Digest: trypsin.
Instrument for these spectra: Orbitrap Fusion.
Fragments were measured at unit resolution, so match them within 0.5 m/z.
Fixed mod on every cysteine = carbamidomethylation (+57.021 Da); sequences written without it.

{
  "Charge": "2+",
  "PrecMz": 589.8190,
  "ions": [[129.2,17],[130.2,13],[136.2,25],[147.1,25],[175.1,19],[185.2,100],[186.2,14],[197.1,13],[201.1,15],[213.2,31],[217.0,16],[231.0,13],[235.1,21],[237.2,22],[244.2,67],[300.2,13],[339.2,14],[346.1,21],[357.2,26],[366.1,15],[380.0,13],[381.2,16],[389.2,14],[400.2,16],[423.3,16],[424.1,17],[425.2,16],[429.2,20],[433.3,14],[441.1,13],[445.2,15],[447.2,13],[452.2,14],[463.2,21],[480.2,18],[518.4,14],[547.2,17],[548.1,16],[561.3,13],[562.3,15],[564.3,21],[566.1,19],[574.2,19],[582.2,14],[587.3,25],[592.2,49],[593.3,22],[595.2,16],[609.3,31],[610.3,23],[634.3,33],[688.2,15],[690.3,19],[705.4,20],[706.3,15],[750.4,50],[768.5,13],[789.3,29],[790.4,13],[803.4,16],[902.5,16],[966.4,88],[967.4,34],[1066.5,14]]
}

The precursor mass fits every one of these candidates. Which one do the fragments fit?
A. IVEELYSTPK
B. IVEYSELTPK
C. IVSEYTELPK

Option C: IVSEYTELPK.

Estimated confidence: almost certain
Peak identities:
147.1: y1
244.2: y2
357.2: y3
587.3: y5
750.4: y6
966.4: y8
213.2: b2
300.2: b3
429.2: b4
592.2: b5
574.2: b5-H2O
185.2: a2
564.3: a5
136.2: Y immonium
593.3: b5 13C
967.4: y8 13C